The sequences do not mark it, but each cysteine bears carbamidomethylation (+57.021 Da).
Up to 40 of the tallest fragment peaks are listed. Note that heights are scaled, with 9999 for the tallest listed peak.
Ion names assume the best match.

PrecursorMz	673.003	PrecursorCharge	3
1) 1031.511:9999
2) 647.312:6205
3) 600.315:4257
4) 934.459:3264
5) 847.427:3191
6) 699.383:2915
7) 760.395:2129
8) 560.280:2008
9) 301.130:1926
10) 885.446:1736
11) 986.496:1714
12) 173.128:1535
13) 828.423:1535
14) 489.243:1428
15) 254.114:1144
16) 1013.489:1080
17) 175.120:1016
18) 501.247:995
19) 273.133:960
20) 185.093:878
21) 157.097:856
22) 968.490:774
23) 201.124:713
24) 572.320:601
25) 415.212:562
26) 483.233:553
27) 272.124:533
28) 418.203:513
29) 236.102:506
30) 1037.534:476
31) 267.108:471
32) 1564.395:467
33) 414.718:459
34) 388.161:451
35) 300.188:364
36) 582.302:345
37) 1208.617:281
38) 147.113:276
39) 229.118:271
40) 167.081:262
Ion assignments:
157.097  int PS-CO
167.081  int PS-H2O
173.128  int SL-CO
175.120  y1
185.093  int PS
201.124  int SL
229.118  int VE
254.114  int PSS-H2O
272.124  int PSS
273.133  a2
301.130  b2
388.161  b3
414.718  b7 2+
415.212  y8-H2O 2+
418.203  y3
483.233  b4-H2O
489.243  y4
501.247  b4
560.280  y5
572.320  a5
582.302  b5-H2O
600.315  b5
647.312  y6
699.383  b6
760.395  y7
828.423  b7
847.427  y8
885.446  b8
934.459  y9
968.490  b9-H2O
986.496  b9
1031.511  y10
Hits:
1) HYSLVVEGTPSSLSAANER 99%
Mods: none | Molecular formula: C86H137N25O31 | Calculated monoisotopic mass: 2015.9912 Da | Bonds covered: 16 of 18 | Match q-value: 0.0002 | Precursor neutral mass: 2015.987 Da | Order taken from the database: H1-Y2, N17-E18

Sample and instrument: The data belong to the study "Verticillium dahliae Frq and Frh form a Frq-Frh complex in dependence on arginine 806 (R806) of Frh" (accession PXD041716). The sample under study is from Verticillium dahliae JR2. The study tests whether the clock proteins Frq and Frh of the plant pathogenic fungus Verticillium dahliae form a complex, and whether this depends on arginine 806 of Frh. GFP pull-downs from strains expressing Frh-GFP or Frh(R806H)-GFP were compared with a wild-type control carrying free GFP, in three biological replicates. The sample: strain: JR2; material: mycelium; medium: simulated xylem medium; time: 2 days; extract: GFP pull-down eluate. Proteins were subjected to digestion with trypsin. Acquisition instrument: Q Exactive HF. Multiply charged fragments may be listed at their singly charged m/z, since the data were charge-deconvoluted.